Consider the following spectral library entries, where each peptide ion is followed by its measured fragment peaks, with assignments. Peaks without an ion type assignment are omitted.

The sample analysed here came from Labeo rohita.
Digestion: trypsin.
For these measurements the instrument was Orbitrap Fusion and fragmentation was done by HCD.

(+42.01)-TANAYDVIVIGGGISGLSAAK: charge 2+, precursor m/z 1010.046
picco 129.10: 7 y1-H2O,
picco 136.07: 8 imm(Y),
picco 329.14: 32 b3,
picco 376.22: 18 y4,
picco 400.18: 100 b4,
picco 563.24: 23 b5,
picco 633.36: 22 y7,
picco 660.26: 11 b6-H2O,
picco 678.27: 29 b6,
picco 777.34: 41 b7,
picco 860.47: 33 y10,
picco 890.42: 36 b8,
picco 917.49: 81 y11,
picco 1030.58: 44 y12,
picco 1129.64: 50 y13,
picco 1242.73: 25 y14
Probability correct: 99%

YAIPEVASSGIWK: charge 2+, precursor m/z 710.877
picco 129.10: 28 y1-H2O,
picco 136.07: 19 imm(Y),
picco 147.11: 16 y1,
picco 159.09: 6 imm(W),
picco 207.11: 27 a2,
picco 235.11: 76 b2,
picco 326.17: 12 int PEV,
picco 333.19: 8 y2,
picco 348.19: 6 b3,
picco 397.21: 7 int PEVA,
picco 537.28: 52 y10++,
picco 677.36: 16 y6,
picco 748.40: 20 y7,
picco 847.46: 25 y8,
picco 976.50: 16 y9,
picco 1073.56: 100 y10
Probability correct: 99%

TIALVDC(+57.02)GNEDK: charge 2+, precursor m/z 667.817
picco 129.10: 11 y1-H2O,
picco 130.09: 2 y1-NH3,
picco 147.11: 6 y1,
picco 157.13: 10 int IA-CO,
picco 185.13: 9 int IA,
picco 187.14: 100 a2,
picco 215.14: 44 b2,
picco 262.14: 4 y2,
picco 286.17: 36 b3,
picco 371.26: 3 a4,
picco 399.26: 7 b4,
picco 562.24: 7 y5,
picco 722.27: 22 y6,
picco 837.30: 33 y7,
picco 936.37: 36 y8,
picco 1049.45: 19 y9,
picco 1120.49: 62 y10
Probability correct: 99%

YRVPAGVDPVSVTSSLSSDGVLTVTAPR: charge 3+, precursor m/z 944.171
picco 136.07: 14 imm(Y),
picco 175.12: 23 y1,
picco 272.17: 33 y2,
picco 343.21: 36 y3,
picco 444.25: 32 y4,
picco 543.32: 42 y5,
picco 562.29: 30 b11-H2O++,
picco 644.37: 50 y6,
picco 671.35: 33 b13++,
picco 743.41: 27 b7,
picco 757.45: 70 y7,
picco 858.44: 94 b8,
picco 913.55: 38 y9,
picco 1028.56: 36 y10,
picco 1113.57: 37 y23-H2O++,
picco 1115.59: 72 y11,
picco 1202.62: 100 y12
Probability correct: 99%

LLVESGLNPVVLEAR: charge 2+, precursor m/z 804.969
picco 175.12: 6 y1,
picco 185.16: 6 int LV-CO,
picco 199.18: 48 a2,
picco 201.12: 14 int VE-CO,
picco 213.16: 7 int LV,
picco 217.08: 6 int ES,
picco 227.17: 89 b2,
picco 229.12: 20 int VE,
picco 246.15: 16 y2,
picco 258.14: 4 int SGL,
picco 296.20: 4 int PVV,
picco 316.15: 8 int VES,
picco 326.24: 16 b3,
picco 342.20: 7 int LVE,
picco 372.18: 4 int SGLN,
picco 375.20: 10 y3,
picco 387.18: 5 int ESGL,
picco 455.28: 6 b4,
picco 488.28: 21 y4,
picco 581.32: 4 b6-H2O,
picco 587.35: 11 y5,
picco 599.33: 6 b6,
picco 683.37: 3 y13-NH3++,
picco 686.41: 4 y6,
picco 783.47: 100 y7,
picco 826.46: 4 b8,
picco 897.51: 61 y8,
picco 1010.59: 16 y9,
picco 1067.61: 48 y10,
picco 1137.62: 3 y11-NH3,
picco 1154.64: 74 y11,
picco 1265.68: 6 y12-H2O,
picco 1283.68: 70 y12,
picco 1382.75: 27 y13
Probability correct: 99%